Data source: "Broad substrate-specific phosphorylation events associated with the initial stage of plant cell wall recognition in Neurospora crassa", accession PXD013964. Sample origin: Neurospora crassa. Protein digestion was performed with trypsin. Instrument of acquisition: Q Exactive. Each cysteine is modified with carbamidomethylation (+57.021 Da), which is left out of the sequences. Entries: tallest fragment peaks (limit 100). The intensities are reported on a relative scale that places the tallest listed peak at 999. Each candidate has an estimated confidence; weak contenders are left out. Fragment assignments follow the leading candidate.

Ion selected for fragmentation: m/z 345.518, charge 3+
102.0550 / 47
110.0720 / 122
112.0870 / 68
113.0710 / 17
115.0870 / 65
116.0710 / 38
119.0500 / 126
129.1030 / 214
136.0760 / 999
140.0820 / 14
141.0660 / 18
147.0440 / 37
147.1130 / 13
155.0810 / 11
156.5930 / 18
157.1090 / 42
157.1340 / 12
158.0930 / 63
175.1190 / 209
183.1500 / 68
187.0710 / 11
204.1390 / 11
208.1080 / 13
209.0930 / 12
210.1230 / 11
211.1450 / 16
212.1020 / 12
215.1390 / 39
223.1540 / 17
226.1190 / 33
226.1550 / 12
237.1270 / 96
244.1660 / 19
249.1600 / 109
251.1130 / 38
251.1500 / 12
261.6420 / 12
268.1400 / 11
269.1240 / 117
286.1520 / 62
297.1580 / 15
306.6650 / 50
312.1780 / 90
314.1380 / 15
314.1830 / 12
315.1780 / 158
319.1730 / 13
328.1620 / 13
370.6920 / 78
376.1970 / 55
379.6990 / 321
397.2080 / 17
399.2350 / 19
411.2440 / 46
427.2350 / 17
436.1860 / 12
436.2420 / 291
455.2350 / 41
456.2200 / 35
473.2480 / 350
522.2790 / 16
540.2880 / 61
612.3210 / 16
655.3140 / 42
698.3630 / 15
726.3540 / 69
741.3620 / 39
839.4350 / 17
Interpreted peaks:
102.0550 Imm-E
112.0870 Imm-R-NH3
136.0760 Imm-Y
155.0810 PG internal
157.1090 y1-H2O
158.0930 y1-NH3
175.1190 y1
212.1020 PGG internal
237.1270 y5++
249.1600 a2
268.1400 ER-H2O internal
286.1520 ER internal
306.6650 y6-NH3++
315.1780 y6++
319.1730 y3
370.6920 y7-H2O++
376.1970 y4
379.6990 y7++
399.2350 IER internal
427.2350 y8-H2O++
436.2420 y8++
455.2350 y5-H2O
456.2200 y5-NH3
473.2480 y5
612.3210 y6-NH3
698.3630 b6-H2O
741.3620 y7-NH3
Top hit: YIERPGGSR
Assignment confidence: almost certain
Other candidates: nothing close
Backbone bonds with an ion: 7 of 8
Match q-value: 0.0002
Protein's organism: Neurospora crassa